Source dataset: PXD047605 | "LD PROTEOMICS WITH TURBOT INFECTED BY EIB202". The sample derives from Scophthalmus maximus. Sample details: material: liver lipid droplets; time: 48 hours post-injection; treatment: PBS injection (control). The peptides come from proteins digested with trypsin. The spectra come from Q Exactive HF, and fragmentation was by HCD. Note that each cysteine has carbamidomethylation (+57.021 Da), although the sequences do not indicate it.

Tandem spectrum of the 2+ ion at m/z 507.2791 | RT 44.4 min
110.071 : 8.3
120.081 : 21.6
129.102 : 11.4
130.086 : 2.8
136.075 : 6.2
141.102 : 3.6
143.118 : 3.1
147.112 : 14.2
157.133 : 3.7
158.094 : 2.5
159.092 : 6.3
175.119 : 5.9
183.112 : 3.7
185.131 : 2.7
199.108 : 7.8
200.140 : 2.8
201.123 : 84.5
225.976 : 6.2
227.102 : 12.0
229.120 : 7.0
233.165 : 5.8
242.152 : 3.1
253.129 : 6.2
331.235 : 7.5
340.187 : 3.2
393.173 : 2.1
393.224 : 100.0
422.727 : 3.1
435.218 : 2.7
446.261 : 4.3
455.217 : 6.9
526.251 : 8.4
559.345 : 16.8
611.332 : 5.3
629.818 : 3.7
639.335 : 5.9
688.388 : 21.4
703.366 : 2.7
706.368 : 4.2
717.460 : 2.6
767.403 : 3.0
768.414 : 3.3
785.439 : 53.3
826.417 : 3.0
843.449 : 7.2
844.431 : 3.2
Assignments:
mz,ion
147.112,y1 +K
331.235,y3 +AL
446.261,y4 +D
559.345,y5 +I
688.388,y6 +E
785.439,y7 +P
393.224,y7++
229.120,b2 +DI
455.217,b4 +PE
129.102,y1-H2O
130.086,y1-NH3
768.414,y7-NH3
201.123,a2
199.108,internal PE-CO
227.102,internal PE
340.187,internal IPE
526.251,internal PEIDA
639.335,internal PEIDAL
Ranked matches:
1) DIPEIDALK	almost certain
Calculated mass: 1012.5441 Da; Precursor mass error: -0.4 ppm; Cleavages seen: 6 of 8; Precursor neutral mass: 1012.544 Da; Stretches of unproven order: D1-I2, A7-L8